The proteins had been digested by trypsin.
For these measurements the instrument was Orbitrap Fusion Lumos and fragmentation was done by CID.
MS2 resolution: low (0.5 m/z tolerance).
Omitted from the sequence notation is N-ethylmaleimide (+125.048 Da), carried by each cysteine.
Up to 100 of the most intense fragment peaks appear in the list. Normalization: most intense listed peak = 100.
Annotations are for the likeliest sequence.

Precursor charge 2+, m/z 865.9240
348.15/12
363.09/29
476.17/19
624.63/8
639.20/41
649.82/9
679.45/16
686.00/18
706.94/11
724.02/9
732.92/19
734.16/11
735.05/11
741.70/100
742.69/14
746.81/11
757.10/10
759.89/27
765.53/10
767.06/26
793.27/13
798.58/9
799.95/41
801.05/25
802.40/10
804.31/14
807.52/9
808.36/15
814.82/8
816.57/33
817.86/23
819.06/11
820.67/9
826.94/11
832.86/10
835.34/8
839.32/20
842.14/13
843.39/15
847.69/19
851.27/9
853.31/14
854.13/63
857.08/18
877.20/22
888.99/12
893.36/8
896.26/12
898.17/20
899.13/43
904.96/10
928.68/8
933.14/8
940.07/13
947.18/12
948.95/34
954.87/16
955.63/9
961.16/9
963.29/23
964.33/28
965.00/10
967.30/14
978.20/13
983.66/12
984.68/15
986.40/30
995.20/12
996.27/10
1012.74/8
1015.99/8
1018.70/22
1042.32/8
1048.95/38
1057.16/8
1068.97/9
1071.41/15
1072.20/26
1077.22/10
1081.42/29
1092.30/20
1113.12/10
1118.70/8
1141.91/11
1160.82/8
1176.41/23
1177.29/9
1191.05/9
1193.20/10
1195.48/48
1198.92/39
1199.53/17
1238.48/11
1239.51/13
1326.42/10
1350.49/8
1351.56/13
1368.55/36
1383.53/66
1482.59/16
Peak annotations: y3 +SEK = 363.09; y4 +L = 476.17; y5 +Y = 639.20; y7 +SQ = 854.13; y8 +I = 967.30; y9 +N = 1081.42; y10 +N = 1195.48; y11 +M = 1326.42; y12 +G = 1383.53; y13 +V = 1482.59; y13 2+ = 741.70; b3 +TFV = 348.15; b9 = 964.33; b10 +Q = 1092.30; b12 +YL = 1368.55; b12-H2O = 1350.49; b12-NH3 = 1351.56; p-H2O 2+ = 857.08
Potential peptides:
- TFVGMNNISQYLSEK | firm
Molecular formula: C76H119N19O25S
Matched intensity: 32%
Precursor neutral mass: 1729.833 Da
Order not shown by the fragments: T1-F2, S13-K15